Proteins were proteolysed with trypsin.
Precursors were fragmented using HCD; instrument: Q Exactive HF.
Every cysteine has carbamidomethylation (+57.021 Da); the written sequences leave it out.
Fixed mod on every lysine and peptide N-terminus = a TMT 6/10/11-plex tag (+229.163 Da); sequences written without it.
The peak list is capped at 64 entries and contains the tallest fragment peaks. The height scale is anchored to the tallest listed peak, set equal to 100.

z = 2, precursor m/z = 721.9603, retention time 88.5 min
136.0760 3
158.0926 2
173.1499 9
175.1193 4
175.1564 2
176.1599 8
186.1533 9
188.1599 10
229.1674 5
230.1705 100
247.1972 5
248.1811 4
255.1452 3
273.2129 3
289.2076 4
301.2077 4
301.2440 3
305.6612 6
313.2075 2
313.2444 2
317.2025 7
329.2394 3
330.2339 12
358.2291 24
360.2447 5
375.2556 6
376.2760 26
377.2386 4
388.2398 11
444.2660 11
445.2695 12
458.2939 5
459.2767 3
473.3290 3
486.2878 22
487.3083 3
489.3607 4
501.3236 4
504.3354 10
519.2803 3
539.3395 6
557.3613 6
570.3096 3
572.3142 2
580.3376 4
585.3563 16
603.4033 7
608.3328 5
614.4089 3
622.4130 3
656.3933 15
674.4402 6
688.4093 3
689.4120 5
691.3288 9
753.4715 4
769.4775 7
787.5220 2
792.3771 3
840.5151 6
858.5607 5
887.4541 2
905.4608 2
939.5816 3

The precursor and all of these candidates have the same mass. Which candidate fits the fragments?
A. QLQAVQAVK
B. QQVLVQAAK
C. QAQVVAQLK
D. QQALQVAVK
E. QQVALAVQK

Chosen: E (QQVALAVQK). Ion types: b and y; matched: 4 for A, 5 for B, 5 for C, 3 for D and 13 for E.

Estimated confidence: almost certain
What each peak is:
230.1705 cleaved tag
330.2339 a(1)
358.2291 b(1)
376.2760 y(1)
458.2939 a(2)
486.2878 b(2)
487.3083 y(2)-NH3
504.3354 y(2)
557.3613 a(3)
585.3563 b(3)
603.4033 y(3)
656.3933 b(4)
674.4402 y(4)
769.4775 b(5)
787.5220 y(5)
840.5151 b(6)
858.5607 y(6)
939.5816 b(7)
Another precursor seems to contribute: SAMGDTIYK/2 at m/z 722.40, with b(2) 388.2398, b(3) 519.2803, y(2) 539.3395, b(5) 691.3288, y(4) 753.4715, b(6) 792.3771, b(7) 905.4608